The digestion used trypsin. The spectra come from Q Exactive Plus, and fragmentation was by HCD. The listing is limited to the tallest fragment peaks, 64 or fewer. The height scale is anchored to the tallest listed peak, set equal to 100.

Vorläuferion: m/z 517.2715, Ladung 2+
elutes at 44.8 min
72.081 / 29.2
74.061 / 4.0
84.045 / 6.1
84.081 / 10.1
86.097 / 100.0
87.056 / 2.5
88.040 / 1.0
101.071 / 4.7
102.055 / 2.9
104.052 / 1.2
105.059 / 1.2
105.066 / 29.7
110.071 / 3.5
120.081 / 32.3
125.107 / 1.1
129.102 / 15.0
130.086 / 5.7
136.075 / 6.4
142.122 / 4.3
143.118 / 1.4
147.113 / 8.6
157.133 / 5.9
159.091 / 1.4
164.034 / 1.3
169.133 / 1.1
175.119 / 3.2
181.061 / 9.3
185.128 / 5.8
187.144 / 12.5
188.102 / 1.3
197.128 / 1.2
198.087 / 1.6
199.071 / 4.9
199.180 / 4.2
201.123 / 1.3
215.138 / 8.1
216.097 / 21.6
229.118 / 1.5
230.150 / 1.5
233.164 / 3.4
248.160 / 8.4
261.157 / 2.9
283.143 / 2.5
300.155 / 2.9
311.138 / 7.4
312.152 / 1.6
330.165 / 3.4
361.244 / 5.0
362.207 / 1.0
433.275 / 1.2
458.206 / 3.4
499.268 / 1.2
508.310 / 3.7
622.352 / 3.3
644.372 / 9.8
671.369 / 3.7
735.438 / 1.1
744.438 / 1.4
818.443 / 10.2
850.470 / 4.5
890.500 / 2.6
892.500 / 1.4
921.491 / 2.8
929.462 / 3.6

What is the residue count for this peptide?
8 amino acid residues.

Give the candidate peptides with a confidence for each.
1. SQFYFLTK (high)

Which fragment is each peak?
74.061 immonium T, 84.045 immonium Q-NH3, 84.081 immonium K-NH3, 86.097 immonium L/I, 101.071 immonium Q, 120.081 immonium F, 129.102 y1-H2O, 130.086 y1-NH3, 136.075 immonium Y, 147.113 y1, 187.144 int. LT-CO, 188.102 a2, 197.128 int. LT-H2O, 198.087 b2-H2O, 199.071 b2-NH3, 215.138 int. LT, 216.097 b2, 230.150 y2-H2O, 233.164 int. FL-CO, 248.160 y2, 261.157 int. FL, 283.143 int. FY-CO, 311.138 int. FY, 361.244 y3, 362.207 int. FLT, 458.206 int. FYF, 508.310 y4, 671.369 y5, 818.443 y6

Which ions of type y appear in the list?
y1, y2, y3, y4, y5 and y6.

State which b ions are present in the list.
b2.